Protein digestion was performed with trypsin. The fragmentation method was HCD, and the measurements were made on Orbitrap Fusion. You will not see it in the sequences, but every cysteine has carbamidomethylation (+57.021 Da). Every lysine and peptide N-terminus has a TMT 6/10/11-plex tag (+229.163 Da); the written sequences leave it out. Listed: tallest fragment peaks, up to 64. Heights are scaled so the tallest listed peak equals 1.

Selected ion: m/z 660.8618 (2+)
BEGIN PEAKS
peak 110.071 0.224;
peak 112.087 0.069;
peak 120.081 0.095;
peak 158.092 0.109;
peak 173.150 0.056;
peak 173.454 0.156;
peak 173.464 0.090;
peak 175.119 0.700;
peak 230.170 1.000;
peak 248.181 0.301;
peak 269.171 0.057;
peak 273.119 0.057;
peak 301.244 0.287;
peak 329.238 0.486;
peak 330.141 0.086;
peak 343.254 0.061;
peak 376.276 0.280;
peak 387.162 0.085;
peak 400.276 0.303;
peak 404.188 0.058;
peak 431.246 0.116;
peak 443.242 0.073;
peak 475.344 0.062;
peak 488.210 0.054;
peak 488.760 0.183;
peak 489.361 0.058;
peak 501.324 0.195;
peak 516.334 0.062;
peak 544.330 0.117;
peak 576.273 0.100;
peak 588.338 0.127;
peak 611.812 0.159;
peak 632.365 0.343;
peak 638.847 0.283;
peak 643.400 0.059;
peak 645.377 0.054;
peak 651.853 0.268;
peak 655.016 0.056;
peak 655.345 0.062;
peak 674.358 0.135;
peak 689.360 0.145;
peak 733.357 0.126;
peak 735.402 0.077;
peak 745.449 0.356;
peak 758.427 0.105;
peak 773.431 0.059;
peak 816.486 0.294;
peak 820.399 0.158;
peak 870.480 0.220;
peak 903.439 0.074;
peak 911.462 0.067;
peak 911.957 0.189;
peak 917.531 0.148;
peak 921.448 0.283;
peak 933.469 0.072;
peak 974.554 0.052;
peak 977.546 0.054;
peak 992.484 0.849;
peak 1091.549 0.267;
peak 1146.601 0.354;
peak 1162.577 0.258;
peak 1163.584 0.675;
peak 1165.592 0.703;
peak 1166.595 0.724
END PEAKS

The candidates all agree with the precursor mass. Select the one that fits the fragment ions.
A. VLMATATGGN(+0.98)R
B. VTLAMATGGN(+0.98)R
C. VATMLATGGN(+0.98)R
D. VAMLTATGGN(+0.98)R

C. Match counts for b and y ions: 10 for A, 10 for B, 16 for C and 12 for D.

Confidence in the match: 99%
Ion assignments: immonium R-NH3 (112.087), y1-NH3 (158.092), y1 (175.119), whole tag (230.170), y2-NH3 (273.119), a1 (301.244), b1 (329.238), y3-NH3 (330.141), y4-NH3 (387.162), b2 (400.276), y4 (404.188), y5-NH3 (488.210), b3 (501.324), y6 (576.273), b4 (632.365), precursor-H2O 2+ (651.853), y7 (689.360), b5 (745.449), b6 (816.486), y8 (820.399), y9-H2O (903.439), b7 (917.531), y9 (921.448), b8 (974.554), y10 (992.484), b10 (1146.601)